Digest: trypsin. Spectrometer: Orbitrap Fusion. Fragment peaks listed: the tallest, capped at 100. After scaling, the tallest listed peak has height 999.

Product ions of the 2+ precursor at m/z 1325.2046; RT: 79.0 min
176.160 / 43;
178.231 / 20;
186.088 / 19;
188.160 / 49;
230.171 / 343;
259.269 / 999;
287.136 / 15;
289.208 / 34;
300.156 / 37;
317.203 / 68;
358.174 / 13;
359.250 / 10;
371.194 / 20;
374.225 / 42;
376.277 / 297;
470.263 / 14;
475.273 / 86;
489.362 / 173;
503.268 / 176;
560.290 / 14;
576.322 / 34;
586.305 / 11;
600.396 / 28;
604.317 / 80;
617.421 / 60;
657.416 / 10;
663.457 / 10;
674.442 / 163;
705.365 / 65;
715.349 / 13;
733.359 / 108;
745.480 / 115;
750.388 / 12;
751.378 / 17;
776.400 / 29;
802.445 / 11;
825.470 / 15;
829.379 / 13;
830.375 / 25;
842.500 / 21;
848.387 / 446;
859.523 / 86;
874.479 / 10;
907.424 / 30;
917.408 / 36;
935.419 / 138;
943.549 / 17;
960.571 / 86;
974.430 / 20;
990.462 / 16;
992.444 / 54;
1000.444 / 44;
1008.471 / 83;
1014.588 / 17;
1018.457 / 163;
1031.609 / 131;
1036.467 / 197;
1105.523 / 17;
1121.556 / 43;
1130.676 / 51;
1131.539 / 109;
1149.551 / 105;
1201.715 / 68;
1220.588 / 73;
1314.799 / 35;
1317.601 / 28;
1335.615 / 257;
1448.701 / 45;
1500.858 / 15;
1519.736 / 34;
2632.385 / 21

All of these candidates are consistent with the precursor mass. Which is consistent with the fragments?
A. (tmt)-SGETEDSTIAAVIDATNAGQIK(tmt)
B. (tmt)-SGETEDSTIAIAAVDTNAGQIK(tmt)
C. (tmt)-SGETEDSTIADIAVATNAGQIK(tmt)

Candidate C. For the b and y ions, the match counts are 19 for A, 18 for B and 25 for C.

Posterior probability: 99%
Annotation:
internal NA	186.09
whole tag	230.17
internal ATN	287.14
a1	289.21
internal IAD	300.16
b1	317.20
internal ATNA	358.17
y1-NH3	359.25
internal ADIA	371.19
b2	374.23
y1	376.28
a3	475.27
y2	489.36
b3	503.27
a4	576.32
b4-H2O	586.31
y3-NH3	600.40
b4	604.32
y3	617.42
y4-NH3	657.42
y4	674.44
a5	705.37
b5-H2O	715.35
b5	733.36
y5	745.48
b6-H2O	830.38
y6-NH3	842.50
b6	848.39
y6	859.52
a7	907.42
b7-H2O	917.41
b7	935.42
y7-NH3	943.55
y7	960.57
a8	1008.47
y8-NH3	1014.59
b8-H2O	1018.46
y8	1031.61
b8	1036.47
a9	1121.56
y9	1130.68
b9-H2O	1131.54
b9	1149.55
y10	1201.72
b10	1220.59
y11	1314.80
b11-H2O	1317.60
b11	1335.62
b12	1448.70
y13	1500.86
b13	1519.74